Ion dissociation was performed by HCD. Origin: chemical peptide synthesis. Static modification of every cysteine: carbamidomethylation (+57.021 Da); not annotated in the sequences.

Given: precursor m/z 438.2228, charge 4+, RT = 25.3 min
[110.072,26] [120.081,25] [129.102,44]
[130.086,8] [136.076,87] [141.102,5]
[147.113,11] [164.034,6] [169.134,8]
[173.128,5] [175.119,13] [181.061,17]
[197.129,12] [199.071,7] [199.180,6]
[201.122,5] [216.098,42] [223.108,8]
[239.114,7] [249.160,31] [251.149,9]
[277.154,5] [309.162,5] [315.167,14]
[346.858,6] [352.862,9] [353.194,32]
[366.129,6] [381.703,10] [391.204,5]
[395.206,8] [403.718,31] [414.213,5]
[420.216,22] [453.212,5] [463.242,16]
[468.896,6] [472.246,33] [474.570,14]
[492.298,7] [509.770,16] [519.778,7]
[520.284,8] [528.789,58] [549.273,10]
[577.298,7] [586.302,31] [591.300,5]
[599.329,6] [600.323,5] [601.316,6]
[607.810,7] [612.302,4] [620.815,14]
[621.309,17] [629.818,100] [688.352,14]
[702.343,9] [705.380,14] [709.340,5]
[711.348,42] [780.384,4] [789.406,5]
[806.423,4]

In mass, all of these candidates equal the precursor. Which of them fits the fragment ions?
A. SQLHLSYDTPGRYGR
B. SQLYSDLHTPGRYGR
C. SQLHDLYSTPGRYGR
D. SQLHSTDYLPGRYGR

B, sequence SQLYSDLHTPGRYGR.

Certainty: 99%
Identified fragments: 110.072 H immonium, 136.076 Y immonium, 175.119 y1, 199.071 b2-NH3, 216.098 b2, 239.114 internal HT, 249.160 internal LY-CO, 251.149 internal LH, 277.154 internal LY, 315.167 y8^3, 352.862 y9^3, 353.194 y6^2, 366.129 internal YSD, 391.204 y10^3, 395.206 y3, 403.718 y7^2, 420.216 y11^3, 453.212 internal SDLH, 463.242 y8-H2O^2, 472.246 y8^2, 474.570 y12^3, 528.789 y9^2, 577.298 y10-H2O^2, 586.302 y10^2, 591.300 y5-NH3, 620.815 y11-H2O^2, 621.309 y11-NH3^2, 629.818 y11^2, 688.352 y6-NH3, 702.343 y12-H2O^2, 705.380 y6, 711.348 y12^2, 789.406 y7-NH3, 806.423 y7